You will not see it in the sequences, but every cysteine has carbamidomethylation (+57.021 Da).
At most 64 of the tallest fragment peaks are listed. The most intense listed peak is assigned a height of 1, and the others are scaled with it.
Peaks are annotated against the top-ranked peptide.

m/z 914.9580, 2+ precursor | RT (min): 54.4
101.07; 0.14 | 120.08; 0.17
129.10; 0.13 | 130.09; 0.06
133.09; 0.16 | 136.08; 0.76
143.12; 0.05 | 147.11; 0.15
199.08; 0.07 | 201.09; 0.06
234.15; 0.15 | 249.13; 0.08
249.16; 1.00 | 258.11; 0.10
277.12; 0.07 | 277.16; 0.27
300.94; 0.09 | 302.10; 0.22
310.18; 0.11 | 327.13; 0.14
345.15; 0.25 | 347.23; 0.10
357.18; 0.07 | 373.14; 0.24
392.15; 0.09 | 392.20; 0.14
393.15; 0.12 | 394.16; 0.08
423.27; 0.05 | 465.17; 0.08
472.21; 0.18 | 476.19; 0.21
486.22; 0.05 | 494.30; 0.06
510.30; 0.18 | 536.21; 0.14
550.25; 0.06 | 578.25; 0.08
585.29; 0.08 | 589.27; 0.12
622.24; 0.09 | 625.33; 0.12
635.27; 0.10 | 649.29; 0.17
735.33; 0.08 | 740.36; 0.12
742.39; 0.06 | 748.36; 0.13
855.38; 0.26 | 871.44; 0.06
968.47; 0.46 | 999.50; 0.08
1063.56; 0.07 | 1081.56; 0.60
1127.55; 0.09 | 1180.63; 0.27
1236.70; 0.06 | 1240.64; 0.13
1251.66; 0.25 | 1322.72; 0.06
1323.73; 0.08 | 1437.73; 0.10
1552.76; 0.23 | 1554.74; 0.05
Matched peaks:
y1 +K	147.11
y2 +S	234.15
y3 +L	347.23
y4 +Y	510.30
y5 +D	625.33
y6 +D	740.36
y7 +D	855.38
y8 +I	968.47
y9 +I	1081.56
y10 +V	1180.63
y11 +A	1251.66
y13 +GE	1437.73
y14 +D	1552.76
b2 +YI	277.16
b5 +DGE	578.25
b6 +A	649.29
b7 +V	748.36
y1-H2O	129.10
y1-NH3	130.09
y9-H2O	1063.56
a2	249.16
internal EA	201.09
internal GEA	258.11
internal DGE	302.10
internal GEAV	357.18
internal DGEA	373.14
imm(Y)	136.08
Call: YIDGEAVIIDDDYLSK (prob. 99%)
Precursor error: +12.9 ppm; Explained intensity: 63%; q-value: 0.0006; Source protein: Trehalose operon repressor (treR, A0A1D2K5J6); Position in protein: 132-147; Protein's organism: Brochothrix thermosphacta

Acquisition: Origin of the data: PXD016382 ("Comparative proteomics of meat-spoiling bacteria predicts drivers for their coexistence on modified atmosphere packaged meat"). Sample conditions: material: bacterial cells; medium: meat simulation medium; time: exponential growth phase. Cleaved with trypsin. Measured on Q Exactive HF-X (HCD).